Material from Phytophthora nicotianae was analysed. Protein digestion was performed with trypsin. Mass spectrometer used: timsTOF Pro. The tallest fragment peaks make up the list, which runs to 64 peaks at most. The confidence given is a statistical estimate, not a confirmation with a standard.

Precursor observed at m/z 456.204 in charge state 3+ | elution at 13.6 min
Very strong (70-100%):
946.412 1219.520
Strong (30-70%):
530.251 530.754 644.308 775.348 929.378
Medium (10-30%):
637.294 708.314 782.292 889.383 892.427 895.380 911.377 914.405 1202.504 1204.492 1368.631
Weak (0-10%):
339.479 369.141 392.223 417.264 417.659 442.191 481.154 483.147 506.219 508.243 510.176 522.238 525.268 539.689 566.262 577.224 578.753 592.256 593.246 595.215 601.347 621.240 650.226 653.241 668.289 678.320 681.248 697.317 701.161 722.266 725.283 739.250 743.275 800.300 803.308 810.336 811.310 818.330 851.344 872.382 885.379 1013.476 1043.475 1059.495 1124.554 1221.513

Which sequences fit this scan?
* FC(cam)LGNMHDGSTK [99%]

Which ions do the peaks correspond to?
392.22  y4+
644.31  y6+
775.35  y7+
889.38  y8+
946.41  y9+
1059.50  y10+
530.25  y10++
1219.52  y11+
592.26  b5+
929.38  y9-NH3+
1202.50  y11-NH3+
530.75  y10++ 13C

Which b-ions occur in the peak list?
b5.

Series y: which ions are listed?
y4, y6, y7, y8, y9, y10 and y11.